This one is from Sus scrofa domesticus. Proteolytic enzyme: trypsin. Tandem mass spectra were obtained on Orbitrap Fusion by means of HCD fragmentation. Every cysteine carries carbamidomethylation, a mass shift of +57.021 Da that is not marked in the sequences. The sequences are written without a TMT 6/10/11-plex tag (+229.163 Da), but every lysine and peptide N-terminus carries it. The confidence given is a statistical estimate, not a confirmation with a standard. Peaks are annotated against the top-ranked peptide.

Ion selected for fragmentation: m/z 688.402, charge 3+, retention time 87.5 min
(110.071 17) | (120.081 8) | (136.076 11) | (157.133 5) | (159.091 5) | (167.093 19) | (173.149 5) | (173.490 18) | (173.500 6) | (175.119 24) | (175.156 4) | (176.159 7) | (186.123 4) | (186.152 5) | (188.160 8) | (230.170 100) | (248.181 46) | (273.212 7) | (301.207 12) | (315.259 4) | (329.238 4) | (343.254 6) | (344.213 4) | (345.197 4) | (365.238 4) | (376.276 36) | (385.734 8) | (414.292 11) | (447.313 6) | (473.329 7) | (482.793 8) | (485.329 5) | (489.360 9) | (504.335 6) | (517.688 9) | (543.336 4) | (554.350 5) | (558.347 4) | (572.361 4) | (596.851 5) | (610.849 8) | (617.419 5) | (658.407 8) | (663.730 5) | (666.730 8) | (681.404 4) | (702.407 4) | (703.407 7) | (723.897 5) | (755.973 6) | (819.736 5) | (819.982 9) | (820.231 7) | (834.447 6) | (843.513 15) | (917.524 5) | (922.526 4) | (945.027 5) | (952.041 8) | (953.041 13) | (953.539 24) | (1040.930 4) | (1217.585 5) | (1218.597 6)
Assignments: 230.170 whole tag, 273.212 a1, 301.207 b1, 376.276 y1, 414.292 b2, 485.329 b3, 504.335 y2, 554.350 b4-H2O, 572.361 b4, 610.849 b7++, 617.419 y3, 703.407 b5, 723.897 b9++, 843.513 y5
Assignment: ALASMCKPELQK
Certainty: 99%
Could also be: none
Formula: C82[13C]12H162N19[15N]3O24S2 | Monoisotopic mass: 2062.1887 Da | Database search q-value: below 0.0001 | Observed mass: 2062.184 Da | Residues whose order the peaks leave open: C6-K7, P8-E9